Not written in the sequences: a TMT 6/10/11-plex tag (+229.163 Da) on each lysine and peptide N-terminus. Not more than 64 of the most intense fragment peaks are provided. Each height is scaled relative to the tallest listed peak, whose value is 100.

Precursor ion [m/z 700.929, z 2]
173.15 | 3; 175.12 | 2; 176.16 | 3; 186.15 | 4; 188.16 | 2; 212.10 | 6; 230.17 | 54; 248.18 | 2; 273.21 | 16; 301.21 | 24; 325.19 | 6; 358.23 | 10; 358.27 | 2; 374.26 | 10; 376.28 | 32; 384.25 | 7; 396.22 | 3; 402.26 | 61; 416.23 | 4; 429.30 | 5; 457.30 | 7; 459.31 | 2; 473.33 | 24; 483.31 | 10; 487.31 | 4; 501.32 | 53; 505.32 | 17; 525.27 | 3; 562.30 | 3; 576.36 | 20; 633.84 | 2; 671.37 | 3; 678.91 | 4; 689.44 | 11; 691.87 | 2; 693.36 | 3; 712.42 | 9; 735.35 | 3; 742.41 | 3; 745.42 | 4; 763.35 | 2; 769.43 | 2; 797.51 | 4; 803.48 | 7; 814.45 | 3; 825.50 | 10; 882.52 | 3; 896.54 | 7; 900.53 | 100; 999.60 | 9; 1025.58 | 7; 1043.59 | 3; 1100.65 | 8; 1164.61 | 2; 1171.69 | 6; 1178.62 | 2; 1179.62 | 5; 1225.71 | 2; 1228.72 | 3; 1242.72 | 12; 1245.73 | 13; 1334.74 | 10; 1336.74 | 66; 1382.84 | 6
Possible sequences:
1. ATVPNLAEK, probability 0.99
Elemental formula: C57[13C]8H111N13[15N]2O18
Theoretical neutral mass: 1399.8441 Da
Intensity explained: 72%
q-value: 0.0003
Precursor neutral mass: 1399.843 Da
Order not fixed by the main ion series: none
Fragment assignments:
int PN	212.10
cleaved tag	230.17
a1	273.21
b1	301.21
int PNL	325.19
y1-H2O	358.27
a2	374.26
y1	376.28
b2-H2O	384.25
int PNLA	396.22
b2	402.26
a3	473.33
b3-H2O	483.31
y2-H2O	487.31
b3	501.32
y2	505.32
int PNLAE	525.27
y3	576.36
y4	689.44
b5	712.42
a6	797.51
y5	803.48
b6	825.50
y6-H2O	882.52
b7	896.54
y6	900.53
y7	999.60
b8	1025.58
y8	1100.65

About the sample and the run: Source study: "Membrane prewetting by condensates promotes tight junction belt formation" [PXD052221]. The origin of the sample is Canis lupus familiaris. Conditions of this sample: strain: MDCK-II. Proteins were cut into peptides with trypsin. MS used: Orbitrap Fusion Lumos.